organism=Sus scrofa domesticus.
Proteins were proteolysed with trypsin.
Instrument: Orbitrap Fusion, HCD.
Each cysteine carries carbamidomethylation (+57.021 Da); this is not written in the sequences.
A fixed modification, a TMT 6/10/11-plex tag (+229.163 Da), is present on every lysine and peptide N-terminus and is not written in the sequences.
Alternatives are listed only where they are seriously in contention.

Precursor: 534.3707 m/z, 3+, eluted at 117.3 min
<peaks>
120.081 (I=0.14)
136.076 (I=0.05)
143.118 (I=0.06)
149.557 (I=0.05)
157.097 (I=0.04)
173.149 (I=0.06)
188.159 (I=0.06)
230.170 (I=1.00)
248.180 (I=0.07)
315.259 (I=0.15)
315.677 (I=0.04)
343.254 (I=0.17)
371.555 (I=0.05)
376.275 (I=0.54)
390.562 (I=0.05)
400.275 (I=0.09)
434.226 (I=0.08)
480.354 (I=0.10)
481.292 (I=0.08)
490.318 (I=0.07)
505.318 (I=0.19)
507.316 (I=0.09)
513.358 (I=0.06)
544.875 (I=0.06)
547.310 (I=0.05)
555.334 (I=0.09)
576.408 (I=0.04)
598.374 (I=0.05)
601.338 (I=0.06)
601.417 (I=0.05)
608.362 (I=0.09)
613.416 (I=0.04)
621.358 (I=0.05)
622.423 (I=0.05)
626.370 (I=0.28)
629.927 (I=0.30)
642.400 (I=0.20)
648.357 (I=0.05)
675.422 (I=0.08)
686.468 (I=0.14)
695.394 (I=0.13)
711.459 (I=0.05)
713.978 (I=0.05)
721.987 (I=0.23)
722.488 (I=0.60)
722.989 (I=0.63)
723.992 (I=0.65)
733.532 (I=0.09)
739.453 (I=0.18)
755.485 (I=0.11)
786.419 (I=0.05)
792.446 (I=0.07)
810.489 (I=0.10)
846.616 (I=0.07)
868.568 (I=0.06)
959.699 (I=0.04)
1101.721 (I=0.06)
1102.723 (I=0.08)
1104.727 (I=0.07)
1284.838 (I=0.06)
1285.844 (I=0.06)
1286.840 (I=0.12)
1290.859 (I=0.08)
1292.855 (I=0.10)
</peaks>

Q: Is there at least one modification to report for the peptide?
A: No modifications to list.

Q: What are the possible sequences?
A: IGLEIIKK
ID confidence: confident, 99%
Alternatives: none in contention

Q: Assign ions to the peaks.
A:
230.170: intact tag
376.275: y(1)
629.927: y(7)²⁺
642.400: b(4)
343.254: b(1)
315.259: a(1)
755.485: b(5)
480.354: y(4)²⁺
733.532: y(2)
400.275: b(2)
846.616: y(3)
544.875: y(5)²⁺
868.568: b(6)
513.358: b(3)
601.417: y(6)²⁺
959.699: y(4)
613.416: b(7)²⁺

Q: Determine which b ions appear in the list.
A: b1, b2, b3, b4, b5, b6 and b7.

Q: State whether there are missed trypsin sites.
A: 1 altogether: after K7.

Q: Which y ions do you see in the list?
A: y1, y2, y3, y4, y5, y6 and y7.

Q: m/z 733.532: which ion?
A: m/z 733.532: y(2), the last 2 residues (KK), charge 1+.